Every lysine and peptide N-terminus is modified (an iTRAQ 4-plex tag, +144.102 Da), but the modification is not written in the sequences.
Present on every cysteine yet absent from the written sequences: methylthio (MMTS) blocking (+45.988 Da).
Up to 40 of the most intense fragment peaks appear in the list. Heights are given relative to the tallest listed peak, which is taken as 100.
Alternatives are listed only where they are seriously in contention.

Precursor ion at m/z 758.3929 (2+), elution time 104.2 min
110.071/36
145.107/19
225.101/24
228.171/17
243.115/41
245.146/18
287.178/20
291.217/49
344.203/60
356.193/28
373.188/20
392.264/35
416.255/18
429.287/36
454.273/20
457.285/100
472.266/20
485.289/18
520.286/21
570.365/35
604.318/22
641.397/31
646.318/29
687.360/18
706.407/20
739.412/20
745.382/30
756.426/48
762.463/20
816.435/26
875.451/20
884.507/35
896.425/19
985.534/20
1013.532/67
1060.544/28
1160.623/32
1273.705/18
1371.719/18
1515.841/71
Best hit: GAALLADQEFLHS - 99%
PTMs: only the fixed ones
Formula: C65[13C]3H106N17[15N]O21
Precursor mass error: -9.1 ppm
Protein match: ROK family protein (DN052_10520, A0A2W1KNK0)
Residues: 303-315
Protein's organism: Acidithiobacillus ferrooxidans
Measured neutral mass: 1514.771 Da
Order not fixed by the main ion series: G1-A3, H12-S13
Matched peaks: 110.071 = H immonium | 145.107 = whole tag | 225.101 = y2-H2O | 344.203 = b3 | 356.193 = y3 | 457.285 = b4 | 570.365 = b5 | 641.397 = b6 | 756.426 = b7 | 884.507 = b8 | 985.534 = a9 | 1013.532 = b9 | 1160.623 = b10 | 1273.705 = b11

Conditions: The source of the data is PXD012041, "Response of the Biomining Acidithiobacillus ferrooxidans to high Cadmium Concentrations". Source species: Acidithiobacillus ferrooxidans ATCC 53993. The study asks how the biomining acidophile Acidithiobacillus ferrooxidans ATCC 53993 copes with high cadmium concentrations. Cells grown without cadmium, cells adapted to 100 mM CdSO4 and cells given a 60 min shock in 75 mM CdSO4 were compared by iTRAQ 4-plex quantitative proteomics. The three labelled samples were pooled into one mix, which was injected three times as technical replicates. Sample conditions: strain: ATCC 53993; material: cells; itraq mix: control (114), adapted to 100 mM CdSO4 (115), 60 min shock in 75 mM CdSO4 (116). Cleavage enzyme: trypsin. Data were collected on TripleTOF 5600.